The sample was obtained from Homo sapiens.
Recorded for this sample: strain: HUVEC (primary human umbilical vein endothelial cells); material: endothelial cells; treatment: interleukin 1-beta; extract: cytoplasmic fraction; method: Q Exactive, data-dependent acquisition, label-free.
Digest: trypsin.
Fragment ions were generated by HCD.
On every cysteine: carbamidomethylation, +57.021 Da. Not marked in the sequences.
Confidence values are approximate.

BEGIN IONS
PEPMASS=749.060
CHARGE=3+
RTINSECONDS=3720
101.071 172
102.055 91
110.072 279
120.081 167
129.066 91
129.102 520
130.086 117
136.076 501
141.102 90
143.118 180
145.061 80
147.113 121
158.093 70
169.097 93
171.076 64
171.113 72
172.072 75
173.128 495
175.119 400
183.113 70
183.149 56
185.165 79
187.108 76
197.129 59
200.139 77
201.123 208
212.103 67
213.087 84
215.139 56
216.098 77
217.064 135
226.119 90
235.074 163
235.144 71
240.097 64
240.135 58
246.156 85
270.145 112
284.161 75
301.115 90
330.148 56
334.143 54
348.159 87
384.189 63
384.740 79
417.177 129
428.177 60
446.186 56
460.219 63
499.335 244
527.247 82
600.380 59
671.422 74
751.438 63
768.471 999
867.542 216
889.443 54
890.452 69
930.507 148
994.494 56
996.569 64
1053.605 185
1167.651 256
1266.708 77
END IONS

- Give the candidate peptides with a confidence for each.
  SLM[Oxidation]SVSGAETVNGEVPATPVKR, 90%

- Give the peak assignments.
  768.471 y7, 173.128 a2, 175.119 y1, 1167.651 y11, 499.335 y4, 867.542 y8, 201.123 b2, 1053.605 y10, 101.071 int. GA-CO, 235.074 int. M[Oxidation]S, 217.064 int. M[Oxidation]S-H2O, 417.177 b4-H2O, 270.145 int. PAT, 169.097 int. PA, 102.055 imm E, 129.066 int. GA, 141.102 int. PA-CO, 301.115 int. NGE, 348.159 b3, 145.061 int. SG, 384.740 y7 2+, 216.098 int. SGA, 1266.708 y12, 187.108 int. SV, 284.161 b3-CH4SO, 172.072 int. NG, 671.422 y6, 158.093 y1-NH3, 183.113 b2-H2O, 751.438 y7-NH3, 197.129 int. VP, 600.380 y5, 330.148 b3-H2O, 334.143 int. M[Oxidation]SV

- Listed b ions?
  b2 and b3.

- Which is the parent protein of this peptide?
  RELT-like protein 1 (RELL1, Q8IUW5), residues 244 to 265.

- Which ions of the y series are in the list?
  y1, y4, y5, y6, y7, y8, y10, y11 and y12.

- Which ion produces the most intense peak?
  m/z: 768.471 | Ion: y7 | Description: the last 7 residues (PATPVKR), charge 1+